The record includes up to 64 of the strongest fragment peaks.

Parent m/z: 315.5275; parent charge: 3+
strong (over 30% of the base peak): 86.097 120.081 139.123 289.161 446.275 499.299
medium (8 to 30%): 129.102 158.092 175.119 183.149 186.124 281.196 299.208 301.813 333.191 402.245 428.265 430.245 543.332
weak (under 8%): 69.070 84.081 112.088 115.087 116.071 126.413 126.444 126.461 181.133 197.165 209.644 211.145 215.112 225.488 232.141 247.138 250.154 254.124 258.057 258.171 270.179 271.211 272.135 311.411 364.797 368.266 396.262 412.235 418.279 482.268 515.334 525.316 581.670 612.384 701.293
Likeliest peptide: FGKIPIGGR [99%]
Modifications: none | Matched intensity: 73% | Backbone bonds with an ion: 6 of 8 | Protein match: Beta-lactamase-like protein (SMACR_01340, A0A8S8ZW49) | Species: Sordaria macrospora | Precursor neutral mass: 943.561 Da
Assigned peaks:
K-NH3 immonium 84.081
L/I immonium 86.097
R-NH3 immonium 112.088
F immonium 120.081
y1-NH3 158.092
y1 175.119
internal-IP-CO 183.149
internal-GK 186.124
internal-IP 211.145
y2-NH3 215.112
y2 232.141
y5(2+) 250.154
y3-NH3 272.135
y3 289.161
internal-GKI 299.208
b3 333.191
internal-GKIP 396.262
y4 402.245
a4 418.279
b4-H2O 428.265
b4 446.275
y5-NH3 482.268
y5 499.299
a5 515.334
b5-H2O 525.316
b5 543.332
y6 612.384

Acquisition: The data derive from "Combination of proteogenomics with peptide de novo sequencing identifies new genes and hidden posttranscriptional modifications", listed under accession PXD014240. The analysed material came from Sordaria macrospora. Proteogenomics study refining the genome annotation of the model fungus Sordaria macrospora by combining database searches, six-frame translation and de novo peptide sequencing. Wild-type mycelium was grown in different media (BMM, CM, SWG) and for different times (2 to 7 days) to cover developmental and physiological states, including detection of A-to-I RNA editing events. Sample details: strain: R19027 (wild type); genotype: wild type; genome: PRJNA391581; material: mycelium; time: 7 days; medium: BMM liquid medium; method: trypsin digestion, pH 8. Protein digestion was performed with trypsin.